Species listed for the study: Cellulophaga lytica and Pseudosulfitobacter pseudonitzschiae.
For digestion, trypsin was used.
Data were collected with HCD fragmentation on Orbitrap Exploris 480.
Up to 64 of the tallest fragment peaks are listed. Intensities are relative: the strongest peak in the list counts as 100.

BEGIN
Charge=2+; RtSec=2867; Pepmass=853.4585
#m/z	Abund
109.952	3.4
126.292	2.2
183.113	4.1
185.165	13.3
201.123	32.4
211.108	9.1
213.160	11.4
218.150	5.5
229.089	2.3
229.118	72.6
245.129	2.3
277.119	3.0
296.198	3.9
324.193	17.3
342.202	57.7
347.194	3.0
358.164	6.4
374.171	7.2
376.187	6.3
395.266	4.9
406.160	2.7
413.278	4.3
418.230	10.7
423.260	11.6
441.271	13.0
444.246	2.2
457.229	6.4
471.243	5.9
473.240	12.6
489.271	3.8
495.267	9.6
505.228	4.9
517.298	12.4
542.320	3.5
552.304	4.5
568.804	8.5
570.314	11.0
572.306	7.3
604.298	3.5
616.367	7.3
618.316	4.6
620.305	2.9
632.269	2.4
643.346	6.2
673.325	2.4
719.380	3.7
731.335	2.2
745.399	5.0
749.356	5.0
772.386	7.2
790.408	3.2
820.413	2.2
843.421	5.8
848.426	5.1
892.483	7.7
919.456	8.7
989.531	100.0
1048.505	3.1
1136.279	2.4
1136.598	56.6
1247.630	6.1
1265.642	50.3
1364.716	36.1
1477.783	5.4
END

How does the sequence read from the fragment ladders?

The precursor has m/z 853.4585 and charge 2+, which gives a neutral mass of 1704.902 Da.

Reading from the C-terminal end, the y series starts at water plus a proton (19.018):
y2 218.150: +199.132 = possibly A + K (order not shown)
y3 347.194: +129.044 = E
y4 418.230: +71.036 = A
y5 517.298: +99.068 = V
y6 616.367: +99.069 = V
y8 892.483: +276.116 = possibly E + F (order not shown)
y9 989.531: +97.048 = P
y10 1136.598: +147.067 = F
y11 1265.642: +129.044 = E
y12 1364.716: +99.074 = V
y13 1477.783: +113.067 = L/I
Step from the final y ion to the whole peptide (MH+): 228.13 = possibly D + L/I, or E + V (order not shown)

From a start of one proton (1.007), the b ions read from the N-terminal end:
b2 229.118: +228.111 = possibly D + L/I, or E + V, or M + P (order not shown)
b3 342.202: +113.084 = L/I
b4 441.271: +99.069 = V
b5 570.314: +129.043 = E

Combined: [228.111 Da]LVEFP[276.116 Da]VVAE[199.132 Da]. These steps give only the mass of each gap. I and L are not distinguished.

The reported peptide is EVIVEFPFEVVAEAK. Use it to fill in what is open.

228.111 = EV (calculated 228.111)
276.116 = FE (calculated 276.111)
199.132 = AK (calculated 199.132)
The peptide's calculated mass is 1704.897 Da.

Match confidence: 0.99
Ion assignments: y2 +AK (218.150); y3 +E (347.194); y4 +A (418.230); y5 +V (517.298); y6 +V (616.367); y8 +FE (892.483); y9 +P (989.531); y9 2+ (495.267); y10 +F (1136.598); y10 2+ (568.804); y11 +E (1265.642); y12 +V (1364.716); y13 +I (1477.783); b2 +EV (229.118); b3 +I (342.202); b4 +V (441.271); b5 +E (570.314); y11-H2O (1247.630); b2-H2O (211.108); b3-H2O (324.193); b4-H2O (423.260); b5-H2O (552.304); a2 (201.123); a4 (413.278); a5 (542.320); int VI-CO (185.165); int VI (213.160); int FP (245.129); int EF (277.119); int EFP (374.171); int VEF (376.187); int VEFP (473.240); int IVEF (489.271); int PFEVV (572.306); int PFEVVA (643.346)